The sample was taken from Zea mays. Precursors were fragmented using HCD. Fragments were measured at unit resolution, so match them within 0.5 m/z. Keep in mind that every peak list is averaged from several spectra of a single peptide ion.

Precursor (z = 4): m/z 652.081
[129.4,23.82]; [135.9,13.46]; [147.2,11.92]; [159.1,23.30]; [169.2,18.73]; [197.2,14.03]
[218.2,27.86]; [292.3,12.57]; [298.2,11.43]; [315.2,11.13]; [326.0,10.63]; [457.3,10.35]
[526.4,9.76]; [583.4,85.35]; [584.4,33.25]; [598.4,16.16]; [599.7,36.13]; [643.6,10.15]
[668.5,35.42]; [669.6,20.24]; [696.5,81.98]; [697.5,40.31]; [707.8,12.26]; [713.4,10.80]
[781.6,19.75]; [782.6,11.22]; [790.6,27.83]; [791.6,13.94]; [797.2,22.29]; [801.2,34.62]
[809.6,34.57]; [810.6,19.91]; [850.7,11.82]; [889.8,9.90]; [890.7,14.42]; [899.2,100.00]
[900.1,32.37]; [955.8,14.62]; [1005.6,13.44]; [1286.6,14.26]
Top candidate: RLAGQGILPVWKEEEGEDHQDAK
Match confidence: 99%
Formula: C113H177N33O38; Backbone bonds with an ion: 13 of 22; Order not fixed by the main ion series: R1-L2, A3-Q5, E13-E17, H19-D21
Peak labels:
b2^2+ 135.9
y1 147.2
imm W 159.1
y2 218.2
b6^2+ 292.3
y3-H2O 315.2
b5 526.4
b6 583.4
b6 isotope 584.4
y5 598.4
y15^3+ 599.7
a7 668.5
b7 696.5
b7 isotope 697.5
y12^2+ 707.8
y6 713.4
a8 781.6
b21^3+ 797.2
y13^2+ 801.2
b8 809.6
b8 isotope 810.6
y14^2+ 850.7
y15^2+ 899.2
y16^2+ 955.8
b10 1005.6
y11 1286.6